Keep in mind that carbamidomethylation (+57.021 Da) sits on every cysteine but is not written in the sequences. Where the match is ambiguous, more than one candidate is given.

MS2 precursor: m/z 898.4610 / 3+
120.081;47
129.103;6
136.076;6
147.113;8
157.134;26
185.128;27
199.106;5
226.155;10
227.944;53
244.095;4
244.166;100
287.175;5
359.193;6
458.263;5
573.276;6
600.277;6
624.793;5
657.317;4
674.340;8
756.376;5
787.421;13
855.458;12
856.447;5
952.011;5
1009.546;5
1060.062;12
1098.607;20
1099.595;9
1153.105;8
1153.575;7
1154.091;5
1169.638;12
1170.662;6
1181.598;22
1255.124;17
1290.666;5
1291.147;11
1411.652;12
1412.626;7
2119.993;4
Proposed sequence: IAFGGETDEATRYIAPTILTDVDPK
Match confidence: very strong, 99%
Elemental formula: C120H189N29O41; Mass error: +0.6 ppm; Share of listed intensity explained: 72%; Bond coverage: 16 of 24; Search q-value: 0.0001; Order not fixed by the main ion series: G4-E6, E9-R12, P16-I18, T20-D21
Fragment ions: 147.113 -> y1 +K, 244.166 -> y2 +P, 359.193 -> y3 +D, 458.263 -> y4 +V, 674.340 -> y6 +TD, 787.421 -> y7 +L, 1098.607 -> y10 +PTI, 1169.638 -> y11 +A, 952.011 -> y17^2, 1009.546 -> y18^2 +D, 1060.062 -> y19^2 +T, 1181.598 -> y22^2 +GGE, 1255.124 -> y23^2 +F, 1290.666 -> y24^2 +A, 185.128 -> b2 +IA, 624.793 -> b12^2, 1411.652 -> b13 +Y, 129.103 -> y1-H2O, 226.155 -> y2-H2O, 657.317 -> y6-NH3, 157.134 -> a2, 199.106 -> internal PT, 244.095 -> internal GGE, 120.081 -> imm F, 136.076 -> imm Y

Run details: Organisms in this study: Mus musculus and Heterocephalus glaber. The sample: extract: in-gel tryptic digest. Protease used: trypsin. Instrument and fragmentation method: Orbitrap Exploris 480, HCD.